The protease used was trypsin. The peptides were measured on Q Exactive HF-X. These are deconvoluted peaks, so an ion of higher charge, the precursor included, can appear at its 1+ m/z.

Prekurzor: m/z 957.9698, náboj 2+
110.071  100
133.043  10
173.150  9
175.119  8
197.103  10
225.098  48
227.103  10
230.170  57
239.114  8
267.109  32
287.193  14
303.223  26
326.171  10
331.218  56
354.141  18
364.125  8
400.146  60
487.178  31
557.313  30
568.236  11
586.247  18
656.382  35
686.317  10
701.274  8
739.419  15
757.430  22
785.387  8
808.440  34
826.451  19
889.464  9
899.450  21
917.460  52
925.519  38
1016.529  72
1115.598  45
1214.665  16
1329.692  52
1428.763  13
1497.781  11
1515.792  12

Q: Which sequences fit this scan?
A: [TMT6plex]-TPEVTC[Carbamidomethyl]VVVDVSHED, 0.99

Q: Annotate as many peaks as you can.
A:
110.071,immonium H
133.043,immonium C(cam)
197.103,int(SH-28)
225.098,int(SH)
227.103,int(PE)
230.170,whole tag
239.114,int(HE-28)
267.109,int(HE)
303.223,a1
326.171,int(PEV)
331.218,b1
354.141,int(SHE)
400.146,y3
487.178,y4
557.313,b3
568.236,y5-18
586.247,y5
656.382,b4
686.317,int(PEVTC[Carbamidomethyl]V)
701.274,y6
739.419,b5-18
757.430,b5
889.464,a6
899.450,b6-18
917.460,b6
1016.529,b7
1115.598,b8
1214.665,b9
1329.692,b10
1428.763,b11
1497.781,b12-18
1515.792,b12

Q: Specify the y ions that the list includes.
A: y3, y4, y5 and y6.

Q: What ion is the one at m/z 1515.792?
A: The ion observed at m/z 1515.792 is b12. It represents the first 12 residues (TPEVTCVVVDVS), charge 1+.

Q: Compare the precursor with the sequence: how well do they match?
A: Taking 957.9695 as the calculated m/z, the error equals +0.4 ppm.